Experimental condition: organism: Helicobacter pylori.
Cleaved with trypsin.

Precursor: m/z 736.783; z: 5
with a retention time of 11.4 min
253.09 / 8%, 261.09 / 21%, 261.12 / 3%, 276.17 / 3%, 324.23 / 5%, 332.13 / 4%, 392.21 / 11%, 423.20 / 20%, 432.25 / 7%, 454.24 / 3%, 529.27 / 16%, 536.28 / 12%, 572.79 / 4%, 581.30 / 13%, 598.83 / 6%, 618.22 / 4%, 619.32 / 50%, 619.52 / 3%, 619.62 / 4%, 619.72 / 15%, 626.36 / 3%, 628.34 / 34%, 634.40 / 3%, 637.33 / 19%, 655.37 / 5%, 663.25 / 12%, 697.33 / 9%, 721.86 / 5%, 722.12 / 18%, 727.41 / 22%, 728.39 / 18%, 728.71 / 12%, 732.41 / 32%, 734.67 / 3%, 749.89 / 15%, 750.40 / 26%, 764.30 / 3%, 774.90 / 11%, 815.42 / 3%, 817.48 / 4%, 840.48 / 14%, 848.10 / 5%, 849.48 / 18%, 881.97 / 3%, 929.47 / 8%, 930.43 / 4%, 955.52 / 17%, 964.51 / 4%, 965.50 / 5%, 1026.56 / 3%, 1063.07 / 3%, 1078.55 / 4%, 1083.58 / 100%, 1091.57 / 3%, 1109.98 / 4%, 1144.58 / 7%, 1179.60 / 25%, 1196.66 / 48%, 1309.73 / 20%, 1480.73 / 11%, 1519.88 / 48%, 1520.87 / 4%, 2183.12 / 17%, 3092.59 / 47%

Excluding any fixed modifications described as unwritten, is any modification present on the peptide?
Yes. Mods: carbamidomethylation on C17.

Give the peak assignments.
392.21	y4
529.27	y5
628.34	y6
727.41	y7
840.48	y8
955.52	y9
1026.56	y10
1083.58	y11
1196.66	y12
598.83	y12^2
1309.73	y13
655.37	y13^2
1519.88	y15
817.48	y16^2
1091.57	y20^2
253.09	b2
423.20	b4
536.28	b5
637.33	b6
750.40	b7
849.48	b8
964.51	b9
1078.55	b10
1179.60	b11
749.89	b14^2
619.32	b6-H2O
732.41	b7-H2O
581.30	b11-H2O^2
1480.73	b14-H2O
324.23	int PLL
663.25	int PYC[+57.0215]QN

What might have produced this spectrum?
DHGLLTIVDNTFATPYC[+57.0215]QNPLLLGADIVVHSGTK - firm, 99%

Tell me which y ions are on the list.
y4, y5, y6, y7, y8, y9, y10, y11, y12, y13, y15, y16 and y20.

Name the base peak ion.
At m/z 1083.58: y11, corresponding to the last 11 residues (GADIVVHSGTK), charge 1+.

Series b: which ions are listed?
b2, b4, b5, b6, b7, b8, b9, b10, b11 and b14.